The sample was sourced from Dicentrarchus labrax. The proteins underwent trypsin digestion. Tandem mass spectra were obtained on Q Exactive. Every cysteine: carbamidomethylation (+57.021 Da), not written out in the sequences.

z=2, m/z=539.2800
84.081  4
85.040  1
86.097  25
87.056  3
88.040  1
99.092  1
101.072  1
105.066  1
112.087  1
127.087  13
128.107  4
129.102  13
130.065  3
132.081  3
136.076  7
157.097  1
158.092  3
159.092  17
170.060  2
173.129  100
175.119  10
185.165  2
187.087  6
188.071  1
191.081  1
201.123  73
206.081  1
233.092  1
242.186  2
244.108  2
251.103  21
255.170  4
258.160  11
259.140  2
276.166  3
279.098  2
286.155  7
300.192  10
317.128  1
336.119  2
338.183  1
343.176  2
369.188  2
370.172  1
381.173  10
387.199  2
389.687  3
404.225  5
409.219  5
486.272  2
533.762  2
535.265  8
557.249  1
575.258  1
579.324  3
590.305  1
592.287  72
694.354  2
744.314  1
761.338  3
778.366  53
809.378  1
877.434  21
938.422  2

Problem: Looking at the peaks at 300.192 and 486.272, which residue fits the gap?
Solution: A residue mass of 186.079, that of tryptophan (W), matches the observed gap of 186.080.

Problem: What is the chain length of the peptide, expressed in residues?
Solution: 9 residues long.

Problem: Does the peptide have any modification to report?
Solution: No modification to report.

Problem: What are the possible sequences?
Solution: {"SIVWGMQTR": 0.99}

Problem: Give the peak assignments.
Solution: [(175.119, "y1"), (276.166, "y2"), (404.225, "y3"), (535.265, "y4"), (592.287, "y5"), (778.366, "y6"), (389.687, "y6^2"), (877.434, "y7"), (201.123, "b2"), (300.192, "b3"), (486.272, "b4"), (158.092, "y1-NH3"), (259.140, "y2-NH3"), (387.199, "y3-NH3"), (575.258, "y5-NH3"), (761.338, "y6-NH3"), (381.173, "y6-NH3^2"), (173.129, "a2"), (244.108, "internal-WG"), (258.160, "internal-VW-CO"), (286.155, "internal-VW"), (317.128, "internal-GMQ"), (343.176, "internal-VWG"), (86.097, "Imm-L/I"), (101.072, "Imm-Q"), (112.087, "Imm-R-NH3"), (159.092, "Imm-W")]

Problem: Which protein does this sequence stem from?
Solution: ATP-citrate synthase (A0A8C4HXR0), residues 516 to 524; the same sequence is also encoded elsewhere (other genes: 4).

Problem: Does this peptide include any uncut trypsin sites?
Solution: No.

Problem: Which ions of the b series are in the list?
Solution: b2, b3 and b4.